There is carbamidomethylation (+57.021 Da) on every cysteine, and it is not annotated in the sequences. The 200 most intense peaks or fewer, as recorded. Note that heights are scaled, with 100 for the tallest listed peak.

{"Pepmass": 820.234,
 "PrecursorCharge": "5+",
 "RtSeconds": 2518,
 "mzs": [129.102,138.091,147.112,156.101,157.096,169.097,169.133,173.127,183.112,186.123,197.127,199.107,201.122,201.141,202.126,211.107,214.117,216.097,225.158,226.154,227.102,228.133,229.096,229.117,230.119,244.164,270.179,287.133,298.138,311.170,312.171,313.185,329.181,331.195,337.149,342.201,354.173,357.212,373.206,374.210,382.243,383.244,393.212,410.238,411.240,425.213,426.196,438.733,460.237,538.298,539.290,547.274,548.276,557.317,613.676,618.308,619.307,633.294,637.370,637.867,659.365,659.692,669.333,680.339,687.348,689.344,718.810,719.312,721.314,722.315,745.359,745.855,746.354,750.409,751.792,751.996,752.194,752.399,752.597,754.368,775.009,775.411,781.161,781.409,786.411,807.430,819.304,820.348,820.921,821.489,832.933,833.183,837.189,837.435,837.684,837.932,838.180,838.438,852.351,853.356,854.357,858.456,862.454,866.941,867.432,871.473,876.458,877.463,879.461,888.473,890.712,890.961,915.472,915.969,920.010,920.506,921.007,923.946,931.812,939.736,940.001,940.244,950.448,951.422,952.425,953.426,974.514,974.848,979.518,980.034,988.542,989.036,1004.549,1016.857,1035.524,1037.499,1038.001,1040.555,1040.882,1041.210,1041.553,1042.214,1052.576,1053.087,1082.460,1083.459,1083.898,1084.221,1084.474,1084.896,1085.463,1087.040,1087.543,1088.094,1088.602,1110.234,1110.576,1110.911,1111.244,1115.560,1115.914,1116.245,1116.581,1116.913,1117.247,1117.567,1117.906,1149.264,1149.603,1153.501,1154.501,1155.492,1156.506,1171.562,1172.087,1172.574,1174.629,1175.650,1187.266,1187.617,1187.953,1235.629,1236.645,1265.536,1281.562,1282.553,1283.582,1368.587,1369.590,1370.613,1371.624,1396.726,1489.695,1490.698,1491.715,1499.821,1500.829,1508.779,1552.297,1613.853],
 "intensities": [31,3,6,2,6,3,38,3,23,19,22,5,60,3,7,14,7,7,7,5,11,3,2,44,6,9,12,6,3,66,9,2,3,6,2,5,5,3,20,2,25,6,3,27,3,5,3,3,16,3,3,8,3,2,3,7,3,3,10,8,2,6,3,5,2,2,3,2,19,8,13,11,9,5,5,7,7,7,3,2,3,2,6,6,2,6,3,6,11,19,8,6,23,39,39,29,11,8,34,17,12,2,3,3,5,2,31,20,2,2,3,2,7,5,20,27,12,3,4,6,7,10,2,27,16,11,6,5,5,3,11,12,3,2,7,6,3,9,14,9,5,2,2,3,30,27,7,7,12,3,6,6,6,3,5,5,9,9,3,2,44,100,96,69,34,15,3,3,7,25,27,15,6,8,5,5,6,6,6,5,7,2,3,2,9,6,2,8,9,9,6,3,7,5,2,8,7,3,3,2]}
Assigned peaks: [(1116.245, "y29+++ iso1"), (1116.581, "y29+++ iso2"), (1116.913, "y29+++ iso3"), (311.170, "internal PVN"), (201.122, "a2"), (229.117, "b2"), (1115.914, "y29+++"), (129.102, "y1-H2O"), (876.458, "y7"), (410.238, "internal PVNV"), (920.506, "y16++ iso1"), (920.010, "y16++"), (877.463, "y7 iso1"), (1040.882, "y27+++ iso1"), (211.107, "b2-H2O"), (989.036, "y17++ iso1"), (270.179, "internal VGL"), (921.007, "y16++ iso2"), (988.542, "y17++"), (637.370, "y11++"), (244.164, "y2"), (312.171, "internal PVN iso1"), (1040.555, "y27+++"), (1041.210, "y27+++ iso2"), (637.867, "y11++ iso1"), (1499.821, "y13"), (202.126, "a2 iso1"), (1500.829, "y13 iso1"), (751.996, "y33^5 iso1"), (752.194, "y33^5 iso2"), (752.399, "y33^5 iso3"), (331.195, "y3"), (157.096, "y3-H2O++"), (147.112, "y1"), (807.430, "y14++"), (230.119, "b2 iso1"), (680.339, "y5"), (226.154, "y2-H2O"), (750.409, "y13++"), (342.201, "b3"), (751.792, "y33^5"), (1088.602, "y19++ iso1"), (1041.553, "y27+++ iso3"), (979.518, "y17-H2O++"), (1088.094, "y19++"), (426.196, "internal PEAQ"), (357.212, "internal KEV"), (298.138, "internal PEA"), (980.034, "y17-NH3++"), (1004.549, "y8"), (438.733, "y7++"), (613.676, "y16+++"), (411.240, "internal PVNV iso1"), (1613.853, "y14"), (313.185, "y3-H2O"), (858.456, "y7-H2O"), (659.365, "y17+++"), (1016.857, "y26+++"), (1052.576, "y18++"), (871.473, "y15++")]
Best hit: EVIPVNVPEAQEEMKEVAKHPKNPEVGLKPVWYSPK at M+1 (90%)
Modifications: none
Calculated mass: 4095.1503 Da
Explained intensity: 43%
Backbone bonds with an ion: 19 of 35
Protein: Bifunctional glutamate/proline--tRNA ligase (EPRS1, P07814)
Protein positions: 514-549
Organism: Homo sapiens
Neutral mass: 4096.134 Da (M+1 peak)
Stretches of unproven order: E1-V2, P4-V7, P8-E9, Q11-V17, P24-E25, V26-L28, P30-V31, W32-Y33

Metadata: Taxonomy: Homo sapiens. Proteolytic enzyme: trypsin. Precursor fragmentation: HCD.